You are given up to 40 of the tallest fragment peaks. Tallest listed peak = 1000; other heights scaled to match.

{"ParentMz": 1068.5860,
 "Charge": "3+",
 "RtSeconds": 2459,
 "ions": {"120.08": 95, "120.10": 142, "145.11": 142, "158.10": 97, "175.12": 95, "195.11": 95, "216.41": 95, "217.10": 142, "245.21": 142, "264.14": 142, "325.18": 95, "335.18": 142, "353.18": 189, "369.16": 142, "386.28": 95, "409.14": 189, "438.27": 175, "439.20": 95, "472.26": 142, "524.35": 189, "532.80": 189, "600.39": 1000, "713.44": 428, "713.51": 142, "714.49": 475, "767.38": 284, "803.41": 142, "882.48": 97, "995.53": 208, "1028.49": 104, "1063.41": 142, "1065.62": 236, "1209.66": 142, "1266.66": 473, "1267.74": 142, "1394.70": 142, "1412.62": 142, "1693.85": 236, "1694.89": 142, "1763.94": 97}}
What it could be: {"K[+144.1021]IVDIPPSALAFNPTTGAGTIIDSGTVFTR": 0.65, "[+144.1021]-KIVDIPPSALAFNPTTGAGTIIDSGTVFTR": 0.25}
The peaks do not settle the modification site.
Protein match: Peptidase A1 (COLO4_20668, A0A1R3IXS2); Protein positions: 288-317; Protein's organism: Corchorus olitorius
Assignments, taking the likeliest candidate: 120.08 [Imm-F] | 145.11 [cleaved tag] | 175.12 [y1] | 195.11 [int PP] | 245.21 [a1] | 353.18 [int PPSA] | 386.28 [b2] | 600.39 [b4] | 713.44 [b5] | 767.38 [y7] | 995.53 [y9] | 1065.62 [b9] | 1209.66 [y11] | 1266.66 [y12] | 1394.70 [y14] | 1693.85 [y17]

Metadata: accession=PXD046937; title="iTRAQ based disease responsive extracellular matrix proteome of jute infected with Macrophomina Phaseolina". The sample was prepared from Corchorus olitorius. The sample: run type: fraction series; material: seedling extracellular matrix; extract: CaCl2-extracted cell wall proteins; itraq mix: uninfected control (114), Macrophomina phaseolina infected 24 h (115), 48 h (116), 96 h (117); fraction: SCX fraction 5. Digestion: trypsin. Tandem mass spectra were obtained on TripleTOF 6600.